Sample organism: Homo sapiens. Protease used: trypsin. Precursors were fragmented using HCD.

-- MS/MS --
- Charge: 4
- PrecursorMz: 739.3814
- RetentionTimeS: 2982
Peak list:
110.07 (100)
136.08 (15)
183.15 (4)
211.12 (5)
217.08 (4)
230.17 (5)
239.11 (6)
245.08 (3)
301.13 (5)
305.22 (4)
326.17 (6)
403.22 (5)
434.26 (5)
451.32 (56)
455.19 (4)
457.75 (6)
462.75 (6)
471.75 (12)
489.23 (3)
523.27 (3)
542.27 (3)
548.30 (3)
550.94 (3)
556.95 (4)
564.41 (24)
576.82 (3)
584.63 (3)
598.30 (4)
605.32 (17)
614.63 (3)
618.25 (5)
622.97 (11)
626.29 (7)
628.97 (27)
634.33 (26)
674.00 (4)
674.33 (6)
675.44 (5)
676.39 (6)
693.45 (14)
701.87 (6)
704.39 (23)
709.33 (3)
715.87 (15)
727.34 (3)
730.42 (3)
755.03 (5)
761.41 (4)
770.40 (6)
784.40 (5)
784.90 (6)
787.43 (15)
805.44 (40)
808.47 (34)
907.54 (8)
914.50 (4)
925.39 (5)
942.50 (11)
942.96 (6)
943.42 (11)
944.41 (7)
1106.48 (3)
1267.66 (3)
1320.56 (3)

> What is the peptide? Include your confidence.
#1 [TMTpro]-ENGVTHPIDYHTTDYVDEIK[TMTpro]	almost certain

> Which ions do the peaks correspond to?
110.07	immonium H
136.08	immonium Y
211.12	internal TH-CO
217.08	internal TD
239.11	internal TH
245.08	internal DE
301.13	internal YH
305.22	whole tag
326.17	internal PID
434.26	b1
451.32	y1
455.19	internal HTTD
462.75	b6-H2O(2+)
471.75	b6(2+)
489.23	internal PIDY
523.27	b11(3+)
548.30	b2
556.95	b12(3+)
564.41	y2
576.82	b8(2+)
605.32	b3
626.29	internal PIDYH
628.97	b14(3+)
634.33	b9(2+)
675.44	y3-H2O
693.45	y3
704.39	b4
715.87	b10(2+)
727.34	internal PIDYHT
784.40	b11(2+)
784.90	b11(2+) iso1
787.43	b5-H2O
805.44	b5
808.47	y4
907.54	y5
914.50	a6
942.50	b6
942.96	b14(2+)
1267.66	b9

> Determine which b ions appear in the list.
b1, b2, b3, b4, b5, b6, b8, b9, b10, b11, b12 and b14.

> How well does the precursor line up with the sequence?
The m/z should be 739.3811 in theory, so the error is +0.3 ppm.